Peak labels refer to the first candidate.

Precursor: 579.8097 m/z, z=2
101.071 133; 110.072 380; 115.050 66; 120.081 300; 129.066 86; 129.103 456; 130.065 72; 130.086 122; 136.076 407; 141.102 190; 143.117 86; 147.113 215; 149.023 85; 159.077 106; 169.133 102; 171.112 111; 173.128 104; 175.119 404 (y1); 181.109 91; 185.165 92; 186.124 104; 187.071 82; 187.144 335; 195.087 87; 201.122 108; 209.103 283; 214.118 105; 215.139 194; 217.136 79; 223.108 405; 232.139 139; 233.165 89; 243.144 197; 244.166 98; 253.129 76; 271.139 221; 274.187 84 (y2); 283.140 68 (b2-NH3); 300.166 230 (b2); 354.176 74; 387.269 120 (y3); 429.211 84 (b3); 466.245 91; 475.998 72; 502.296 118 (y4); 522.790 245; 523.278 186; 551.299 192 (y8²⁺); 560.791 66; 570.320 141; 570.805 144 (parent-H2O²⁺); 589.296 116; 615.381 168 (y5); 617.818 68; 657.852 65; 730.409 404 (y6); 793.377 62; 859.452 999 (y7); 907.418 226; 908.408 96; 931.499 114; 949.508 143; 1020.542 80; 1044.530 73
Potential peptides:
1. GK[GG]EDLDIVR [99%]
PTMs: a diglycine remnant of ubiquitin on K2 | Chemical formula: C48H83N15O18 | Monoisotopic mass: 1157.6041 Da | Precursor mass error: +0.7 ppm | Matched intensity: 28% | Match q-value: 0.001 | Neutral mass: 1157.605 Da

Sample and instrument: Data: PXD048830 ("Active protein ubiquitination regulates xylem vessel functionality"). The origin of the sample is Arabidopsis thaliana. Conditions of this sample: material: seedling; treatment: dexamethasone (DEX); dose: 10 uM; time: 6 h; medium: Murashige and Skoog medium; extract: ubiquitin remnant (K-ε-GG) peptide immunoprecipitation. Digestion of the proteins employed trypsin. Fragmentation by HCD; spectra measured on Q Exactive Plus.